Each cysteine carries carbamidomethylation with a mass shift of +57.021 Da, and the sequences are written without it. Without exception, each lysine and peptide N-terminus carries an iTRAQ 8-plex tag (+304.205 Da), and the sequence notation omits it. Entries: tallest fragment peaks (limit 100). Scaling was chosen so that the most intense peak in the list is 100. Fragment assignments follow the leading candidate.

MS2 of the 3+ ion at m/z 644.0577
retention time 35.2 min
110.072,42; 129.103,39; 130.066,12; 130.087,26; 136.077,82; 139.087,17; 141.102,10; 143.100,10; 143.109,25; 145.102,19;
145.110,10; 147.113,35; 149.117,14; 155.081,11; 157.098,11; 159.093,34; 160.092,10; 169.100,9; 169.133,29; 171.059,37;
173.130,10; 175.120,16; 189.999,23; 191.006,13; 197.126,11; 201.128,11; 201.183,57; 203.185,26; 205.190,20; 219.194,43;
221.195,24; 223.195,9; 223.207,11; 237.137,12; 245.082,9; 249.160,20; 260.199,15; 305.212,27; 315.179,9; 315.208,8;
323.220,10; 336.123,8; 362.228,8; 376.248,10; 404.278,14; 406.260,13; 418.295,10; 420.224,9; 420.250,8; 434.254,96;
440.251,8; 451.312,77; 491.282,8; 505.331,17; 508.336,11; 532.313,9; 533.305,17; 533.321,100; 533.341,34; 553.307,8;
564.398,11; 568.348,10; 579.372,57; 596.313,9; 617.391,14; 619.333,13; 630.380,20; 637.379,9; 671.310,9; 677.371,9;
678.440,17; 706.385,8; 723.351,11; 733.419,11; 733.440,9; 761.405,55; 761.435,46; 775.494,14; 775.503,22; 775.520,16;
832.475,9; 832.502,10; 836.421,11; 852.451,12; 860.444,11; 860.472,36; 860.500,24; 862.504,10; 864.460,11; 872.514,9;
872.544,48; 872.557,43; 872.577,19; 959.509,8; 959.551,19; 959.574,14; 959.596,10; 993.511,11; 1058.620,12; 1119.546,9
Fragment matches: 533.321 b2+, 434.254 b1+, 451.312 y1+, 579.372 y3+, 761.405 b4+, 872.557 y6+, 860.472 b5+, 305.212 whole tag, 630.380 b3+, 959.551 b6+, 678.440 y4+, 505.331 a2+, 775.494 y5+, 406.260 a1+, 1058.620 b7+, 733.419 a4+
Candidates, best first:
1. EVPMVVVPPVGAK (0.99)
Chemical formula: C75[13C]14H152N20[15N]2O22S | Calculated monoisotopic mass: 1929.1583 Da | Precursor mass error: -3.6 ppm | Share of listed intensity explained: 30% | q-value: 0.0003 | Protein match: Ribosome receptor lysine/proline rich domain-containing protein (RRBP1, A0ABI7VW53) | Residues: 282-294 | Order not shown by the fragments: G11-A12

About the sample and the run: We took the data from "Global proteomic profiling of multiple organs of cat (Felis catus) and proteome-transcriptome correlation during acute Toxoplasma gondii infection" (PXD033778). The sample was taken from Felis catus. Enzyme: trypsin. Source instrument: TripleTOF 5600.